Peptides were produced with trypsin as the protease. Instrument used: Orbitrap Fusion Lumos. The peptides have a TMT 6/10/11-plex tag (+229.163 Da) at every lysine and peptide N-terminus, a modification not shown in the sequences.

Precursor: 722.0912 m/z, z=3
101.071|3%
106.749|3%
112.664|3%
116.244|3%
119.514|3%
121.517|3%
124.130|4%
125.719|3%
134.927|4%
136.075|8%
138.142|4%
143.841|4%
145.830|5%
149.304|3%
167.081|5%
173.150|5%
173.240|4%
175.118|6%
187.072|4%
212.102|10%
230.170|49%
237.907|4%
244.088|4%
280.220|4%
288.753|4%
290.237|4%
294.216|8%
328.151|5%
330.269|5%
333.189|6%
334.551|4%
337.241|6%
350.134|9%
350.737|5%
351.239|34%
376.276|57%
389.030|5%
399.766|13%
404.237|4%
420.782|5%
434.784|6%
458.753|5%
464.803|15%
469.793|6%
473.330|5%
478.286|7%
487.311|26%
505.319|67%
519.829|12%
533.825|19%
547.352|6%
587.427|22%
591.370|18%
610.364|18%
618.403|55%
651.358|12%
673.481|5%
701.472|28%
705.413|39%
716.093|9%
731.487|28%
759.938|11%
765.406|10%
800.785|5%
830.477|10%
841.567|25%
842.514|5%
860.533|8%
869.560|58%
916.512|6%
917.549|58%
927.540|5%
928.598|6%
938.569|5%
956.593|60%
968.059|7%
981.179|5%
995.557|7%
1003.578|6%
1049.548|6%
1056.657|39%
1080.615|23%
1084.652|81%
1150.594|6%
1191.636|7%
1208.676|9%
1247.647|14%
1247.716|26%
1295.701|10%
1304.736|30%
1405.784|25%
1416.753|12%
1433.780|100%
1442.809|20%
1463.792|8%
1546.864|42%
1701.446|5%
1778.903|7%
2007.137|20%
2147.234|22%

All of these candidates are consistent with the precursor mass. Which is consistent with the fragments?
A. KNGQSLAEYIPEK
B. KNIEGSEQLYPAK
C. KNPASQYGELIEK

The peptide is KNPASQYGELIEK (C).

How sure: almost certain, 99%
Assignments:
- 101.07: immonium Q
- 136.08: immonium Y
- 187.07: GE internal
- 212.10: NP internal
- 230.17: cleaved tag
- 294.22: b1++
- 350.13: YGE internal
- 351.24: b2++
- 376.28: y1
- 399.77: b3++
- 469.79: b5-H2O++
- 487.31: y2-H2O
- 505.32: y2
- 533.83: b6-H2O++
- 587.43: b1
- 618.40: y3
- 673.48: a2
- 701.47: b2
- 716.09: precursor-H2O+++
- 731.49: y4
- 830.48: b11++
- 841.57: a4
- 842.51: y5-H2O
- 860.53: y5
- 869.56: b4
- 917.55: y6
- 928.60: a5
- 956.59: b5
- 1056.66: a6
- 1080.62: y7
- 1084.65: b6
- 1191.64: y8-NH3
- 1208.68: y8
- 1247.72: b7
- 1295.70: y9
- 1304.74: b8
- 1405.78: a9
- 1416.75: b9-NH3
- 1433.78: b9
- 1463.79: y11
- 1546.86: b10